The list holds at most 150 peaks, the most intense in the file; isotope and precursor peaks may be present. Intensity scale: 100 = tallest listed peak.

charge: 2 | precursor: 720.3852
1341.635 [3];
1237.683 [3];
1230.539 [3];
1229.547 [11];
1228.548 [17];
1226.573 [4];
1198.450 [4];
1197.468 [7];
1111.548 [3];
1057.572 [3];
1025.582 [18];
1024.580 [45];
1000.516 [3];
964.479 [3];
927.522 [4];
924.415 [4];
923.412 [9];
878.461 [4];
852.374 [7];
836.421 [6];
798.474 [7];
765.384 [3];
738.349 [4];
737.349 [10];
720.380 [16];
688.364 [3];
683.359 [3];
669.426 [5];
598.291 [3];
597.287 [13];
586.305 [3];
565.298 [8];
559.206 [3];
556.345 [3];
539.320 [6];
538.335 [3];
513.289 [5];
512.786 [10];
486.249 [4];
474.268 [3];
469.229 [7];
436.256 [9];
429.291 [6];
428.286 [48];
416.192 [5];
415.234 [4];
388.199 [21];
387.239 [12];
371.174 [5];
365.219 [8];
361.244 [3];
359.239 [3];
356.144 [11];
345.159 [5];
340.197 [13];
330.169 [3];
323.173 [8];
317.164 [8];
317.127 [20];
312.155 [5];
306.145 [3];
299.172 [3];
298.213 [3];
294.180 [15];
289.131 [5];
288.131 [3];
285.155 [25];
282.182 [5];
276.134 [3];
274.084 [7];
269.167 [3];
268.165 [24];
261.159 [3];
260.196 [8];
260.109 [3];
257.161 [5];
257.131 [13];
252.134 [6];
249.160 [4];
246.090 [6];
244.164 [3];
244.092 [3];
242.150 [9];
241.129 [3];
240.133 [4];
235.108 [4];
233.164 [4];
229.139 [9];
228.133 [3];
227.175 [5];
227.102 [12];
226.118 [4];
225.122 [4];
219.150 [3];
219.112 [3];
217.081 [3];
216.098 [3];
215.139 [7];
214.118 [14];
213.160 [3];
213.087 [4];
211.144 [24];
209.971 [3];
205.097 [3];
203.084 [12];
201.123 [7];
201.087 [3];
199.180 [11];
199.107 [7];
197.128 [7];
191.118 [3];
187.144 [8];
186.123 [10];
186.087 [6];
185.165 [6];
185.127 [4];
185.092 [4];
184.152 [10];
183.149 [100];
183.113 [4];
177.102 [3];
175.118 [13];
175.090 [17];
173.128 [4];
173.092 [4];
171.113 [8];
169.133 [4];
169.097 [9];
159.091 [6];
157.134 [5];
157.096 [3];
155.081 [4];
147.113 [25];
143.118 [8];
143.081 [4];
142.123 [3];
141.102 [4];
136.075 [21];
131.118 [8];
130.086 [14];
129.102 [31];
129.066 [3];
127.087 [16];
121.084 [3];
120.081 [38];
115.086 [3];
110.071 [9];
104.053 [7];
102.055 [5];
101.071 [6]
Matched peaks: 147.11 is y1 | 260.20 is y2 | 428.29 is y4 | 556.35 is y5 | 669.43 is y6 | 798.47 is y7 | 927.52 is y8 | 512.79 is y9++ | 1237.68 is y12 | 203.08 is b2 | 260.11 is b3 | 317.13 is b4 | 416.19 is b5 | 129.10 is y1-H2O | 130.09 is y1-NH3 | 539.32 is y5-NH3 | 175.09 is a2 | 289.13 is a4 | 388.20 is a5 | 720.38 is precursor++ | 214.12 is int(GGV) | 246.09 is int(MGG) | 282.18 is int(PAL) | 345.16 is int(MGGV) | 356.14 is int(PEE) | 469.23 is int(PEEL) | 597.29 is int(PEELQ) | 101.07 is Q immonium | 102.06 is E immonium | 104.05 is M immonium | 429.29 is y4 13C | 513.29 is y9++ 13C | 598.29 is int(PEELQ) 13C
Potential peptides:
1) AMGGVPEELQPALK	firm
Mods: none
Theoretical neutral mass: 1438.7490 Da
Precursor error: +4.8 ppm
Explained intensity: 29%
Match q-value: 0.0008
Measured neutral mass: 1438.756 Da

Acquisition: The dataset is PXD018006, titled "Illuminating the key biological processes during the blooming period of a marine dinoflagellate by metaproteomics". Organism of origin: Prorocentrum donghaiense. The sample: material: cells (field phytoplankton); setting: coastal sea, dinoflagellate bloom area; extract: tryptic peptides, high-pH reversed-phase fraction. Digestion protease: trypsin. Instrument used: Q Exactive HF. Fragmentation used: HCD.